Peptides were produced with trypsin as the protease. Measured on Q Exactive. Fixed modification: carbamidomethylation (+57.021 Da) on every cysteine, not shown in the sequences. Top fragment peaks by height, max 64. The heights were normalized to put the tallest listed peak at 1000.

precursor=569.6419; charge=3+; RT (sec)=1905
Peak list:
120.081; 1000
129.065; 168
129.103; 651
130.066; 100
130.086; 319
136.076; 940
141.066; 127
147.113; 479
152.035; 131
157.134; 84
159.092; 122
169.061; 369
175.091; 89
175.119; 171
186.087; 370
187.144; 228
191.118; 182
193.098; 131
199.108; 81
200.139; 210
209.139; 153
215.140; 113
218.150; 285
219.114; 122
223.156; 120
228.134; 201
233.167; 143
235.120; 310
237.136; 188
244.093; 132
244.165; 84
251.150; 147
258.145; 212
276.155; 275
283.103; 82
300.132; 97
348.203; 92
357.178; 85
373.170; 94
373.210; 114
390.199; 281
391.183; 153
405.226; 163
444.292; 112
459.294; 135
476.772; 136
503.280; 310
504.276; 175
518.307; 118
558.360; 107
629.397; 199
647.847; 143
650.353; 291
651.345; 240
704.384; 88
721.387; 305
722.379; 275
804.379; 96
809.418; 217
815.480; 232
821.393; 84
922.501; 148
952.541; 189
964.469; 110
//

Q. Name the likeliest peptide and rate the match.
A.
1. GQNLDQVHWAVGALAK | 90%

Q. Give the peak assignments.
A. y1 = 147.113, y2 = 218.150, y5 = 459.294, y6 = 558.360, y7 = 629.397, y8 = 815.480, y9 = 952.541, y9(2+) = 476.772, y12(2+) = 647.847, y13(2+) = 704.384, b2 = 186.087, b3 = 300.132, y1-H2O = 129.103, y1-NH3 = 130.086, y2-H2O = 200.139, b2-NH3 = 169.061, b3-NH3 = 283.103, AVG internal = 228.134, LDQ internal = 357.178, imm(W) = 159.092

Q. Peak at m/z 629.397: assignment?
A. You are looking at y7 at m/z 629.397, which corresponds to the last 7 residues (AVGALAK), charge 1+.

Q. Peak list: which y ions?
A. y1, y2, y5, y6, y7, y8, y9, y12 and y13.